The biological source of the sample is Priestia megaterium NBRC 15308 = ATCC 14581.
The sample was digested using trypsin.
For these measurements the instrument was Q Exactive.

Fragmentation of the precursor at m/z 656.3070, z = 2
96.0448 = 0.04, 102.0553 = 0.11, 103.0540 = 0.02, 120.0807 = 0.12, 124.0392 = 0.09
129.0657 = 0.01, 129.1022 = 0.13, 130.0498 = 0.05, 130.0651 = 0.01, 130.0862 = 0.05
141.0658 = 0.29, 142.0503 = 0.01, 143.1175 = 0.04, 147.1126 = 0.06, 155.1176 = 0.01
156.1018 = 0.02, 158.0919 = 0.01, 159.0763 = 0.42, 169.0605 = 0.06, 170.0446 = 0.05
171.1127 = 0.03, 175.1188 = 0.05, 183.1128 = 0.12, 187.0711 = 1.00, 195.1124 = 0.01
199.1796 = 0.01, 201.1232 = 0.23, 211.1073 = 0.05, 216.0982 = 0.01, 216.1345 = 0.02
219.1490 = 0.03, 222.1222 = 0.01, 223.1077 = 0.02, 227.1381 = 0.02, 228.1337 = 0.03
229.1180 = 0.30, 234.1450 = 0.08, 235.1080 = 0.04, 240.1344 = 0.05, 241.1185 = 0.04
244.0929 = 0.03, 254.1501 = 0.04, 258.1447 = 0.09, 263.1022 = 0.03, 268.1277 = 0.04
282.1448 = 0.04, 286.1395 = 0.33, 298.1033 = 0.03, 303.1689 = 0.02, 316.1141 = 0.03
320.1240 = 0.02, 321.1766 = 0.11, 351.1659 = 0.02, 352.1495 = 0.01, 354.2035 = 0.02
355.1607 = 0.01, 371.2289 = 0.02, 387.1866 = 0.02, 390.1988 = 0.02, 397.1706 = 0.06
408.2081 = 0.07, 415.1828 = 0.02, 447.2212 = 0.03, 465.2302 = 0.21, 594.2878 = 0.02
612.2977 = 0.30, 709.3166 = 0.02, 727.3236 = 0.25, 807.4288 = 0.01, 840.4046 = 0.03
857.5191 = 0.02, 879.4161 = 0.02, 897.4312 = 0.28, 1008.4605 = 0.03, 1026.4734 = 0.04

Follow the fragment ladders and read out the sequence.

A precursor at m/z 656.3070 with charge 2+ means a neutral mass of 1310.599 Da.

y ladder as read from the C-terminus, with water plus a proton (19.018) as the base:
y1 147.1126: +128.0948 = K
y2 234.1450: +87.0324 = S
y3 321.1766: +87.0316 = S
y4 408.2081: +87.0315 = S
y5 465.2302: +57.0221 = G
y6 612.2977: +147.0675 = F
y7 727.3236: +115.0259 = D
y8 840.4046: +113.0810 = L/I
y9 897.4312: +57.0266 = G
y10 1026.4734: +129.0422 = E
End of the y ladder to MH+: 285.13 = a gap, perhaps E + R, or V + W

b series, N-terminal residue first, counted from a proton (1.007):
b ion 187.0711: +186.0638 = a gap, perhaps W, or A + D, or E + G
b ion 286.1395: +99.0684 = V
b ion 415.1828: +129.0433 = E

Sequence with mass gaps: {186.0638}VEGLDFGSSSK. I and L are not distinguished.

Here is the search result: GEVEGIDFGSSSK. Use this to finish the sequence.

GE accounts for the 186.0638 gap (calc. 186.064).
The peptide's calculated mass is 1310.599 Da.

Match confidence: 0.99
Fragment assignments:
ion	m/z
y1	147.1126
y2	234.1450
y3	321.1766
y4	408.2081
y5	465.2302
y6	612.2977
y7	727.3236
y8	840.4046
y9	897.4312
y10	1026.4734
b2	187.0711
b3	286.1395
b4	415.1828
y1-H2O	129.1022
y1-NH3	130.0862
y2-H2O	216.1345
y3-H2O	303.1689
y4-H2O	390.1988
y5-H2O	447.2212
y6-H2O	594.2878
y7-H2O	709.3166
y7-H2O++	355.1607
y9-H2O	879.4161
y10-H2O	1008.4605
b2-H2O	169.0605
b3-H2O	268.1277
b4-H2O	397.1706
a2	159.0763
a3	258.1447
a4	387.1866
int. GI-CO	143.1175
int. GI	171.1127
int. EV-CO	201.1232
int. EV-H2O	211.1073
int. EV	229.1180
int. DF-CO	235.1080
int. DF	263.1022
int. DFG	320.1240
Imm-E	102.0553
Imm-F	120.0807